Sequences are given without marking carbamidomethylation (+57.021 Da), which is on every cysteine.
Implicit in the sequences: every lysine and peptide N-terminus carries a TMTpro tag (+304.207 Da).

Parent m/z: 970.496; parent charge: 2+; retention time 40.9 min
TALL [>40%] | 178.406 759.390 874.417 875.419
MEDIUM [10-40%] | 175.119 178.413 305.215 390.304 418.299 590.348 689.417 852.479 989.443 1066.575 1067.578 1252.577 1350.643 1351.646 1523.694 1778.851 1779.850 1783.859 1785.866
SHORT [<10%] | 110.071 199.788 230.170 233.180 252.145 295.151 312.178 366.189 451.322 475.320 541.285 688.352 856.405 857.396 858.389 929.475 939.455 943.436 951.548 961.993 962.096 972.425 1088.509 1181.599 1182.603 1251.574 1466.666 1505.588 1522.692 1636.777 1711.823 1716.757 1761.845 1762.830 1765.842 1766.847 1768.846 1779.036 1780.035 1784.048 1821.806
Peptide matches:
1) LGDVYVN(deam)DAFGTAHR, probability 99%
Molecular formula: C80[13C]7H131N21[15N]2O27
Intensity explained: 52%
Bond coverage: 12 of 14
Stretches of unproven order: G11-A13
Fragment assignments: 110.071 imm H | 175.119 y1 | 295.151 y2-NH3 | 305.215 cleaved tag | 312.178 y2 | 366.189 y3-NH3 | 390.304 a1 | 418.299 b1 | 475.320 b2 | 541.285 y5 | 590.348 b3 | 688.352 y6 | 689.417 b4 | 759.390 y7 | 852.479 b5 | 856.405 y8-H2O | 857.396 y8-NH3 | 874.417 y8 | 875.419 y8 isotope | 951.548 b6 | 972.425 y9-NH3 | 989.443 y9 | 1066.575 b7 | 1067.578 b7 isotope | 1088.509 y10 | 1181.599 b8 | 1182.603 b8 isotope | 1251.574 y11 | 1252.577 y11 isotope | 1350.643 y12 | 1522.692 y14

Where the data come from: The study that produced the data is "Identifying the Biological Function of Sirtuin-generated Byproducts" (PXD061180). The sample was taken from Homo sapiens. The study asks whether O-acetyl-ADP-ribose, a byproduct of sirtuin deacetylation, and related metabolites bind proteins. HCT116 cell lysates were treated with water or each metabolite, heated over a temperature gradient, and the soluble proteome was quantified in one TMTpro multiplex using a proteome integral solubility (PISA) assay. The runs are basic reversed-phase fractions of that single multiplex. Experimental condition: strain: HCT116; material: cell lysate; extract: soluble fraction after 48-58 °C heat gradient; multiplexed treatments: water control, O-acetyl-ADP-ribose, ADP-ribose, nicotinamide, NAD, AMP (1 mM each). Protease: trypsin. Precursors were fragmented using HCD; instrument: Orbitrap Fusion Lumos.